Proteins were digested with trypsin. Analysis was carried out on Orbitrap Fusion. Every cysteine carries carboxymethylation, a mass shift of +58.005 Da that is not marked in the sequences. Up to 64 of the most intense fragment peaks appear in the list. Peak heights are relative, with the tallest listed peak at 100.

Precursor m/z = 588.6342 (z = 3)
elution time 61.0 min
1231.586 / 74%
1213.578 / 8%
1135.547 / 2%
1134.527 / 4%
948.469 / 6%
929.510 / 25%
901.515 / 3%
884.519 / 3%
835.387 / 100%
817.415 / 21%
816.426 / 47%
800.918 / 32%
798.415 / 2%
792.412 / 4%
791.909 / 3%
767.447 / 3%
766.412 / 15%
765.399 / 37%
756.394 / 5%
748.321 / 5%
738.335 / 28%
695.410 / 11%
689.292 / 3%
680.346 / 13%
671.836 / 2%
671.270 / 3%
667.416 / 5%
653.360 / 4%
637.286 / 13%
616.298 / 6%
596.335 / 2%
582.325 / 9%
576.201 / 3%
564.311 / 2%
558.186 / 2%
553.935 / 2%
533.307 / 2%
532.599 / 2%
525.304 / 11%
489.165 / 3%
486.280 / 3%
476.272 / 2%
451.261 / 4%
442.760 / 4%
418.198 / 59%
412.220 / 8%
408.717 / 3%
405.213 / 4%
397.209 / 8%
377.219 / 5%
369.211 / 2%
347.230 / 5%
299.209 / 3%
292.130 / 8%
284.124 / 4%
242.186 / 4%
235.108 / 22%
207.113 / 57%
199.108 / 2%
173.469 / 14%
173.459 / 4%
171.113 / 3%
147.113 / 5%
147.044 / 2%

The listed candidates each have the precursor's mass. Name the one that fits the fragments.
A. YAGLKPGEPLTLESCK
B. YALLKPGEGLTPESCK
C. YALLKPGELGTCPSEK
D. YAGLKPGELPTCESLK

Option: D; peptide: YAGLKPGELPTCESLK.

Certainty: 99%
Assigned peaks: 147.113: y1, 171.113: int GL, 199.108: int PT, 207.113: a2, 235.108: b2, 242.186: y2-H2O, 284.124: int PGE, 292.130: b3, 299.209: int GLK, 347.230: y3, 377.219: a4, 397.209: int PGEL, 405.213: b4, 408.717: b8²⁺, 412.220: int KPGE, 418.198: y7²⁺, 476.272: y4, 489.165: int PTCE, 533.307: b5, 564.311: b11²⁺, 576.201: int PTCES, 616.298: y11²⁺, 637.286: y5, 671.836: y12-NH3²⁺, 680.346: y12²⁺, 738.335: y6, 756.394: y14-H2O²⁺, 765.399: y14²⁺, 791.909: y15-H2O²⁺, 792.412: y15-H2O²⁺ iso1, 798.415: b8-H2O, 800.918: y15²⁺, 816.426: b8, 835.387: y7, 901.515: a9, 929.510: b9, 948.469: y8, 1134.527: y10, 1213.578: y11-H2O, 1231.586: y11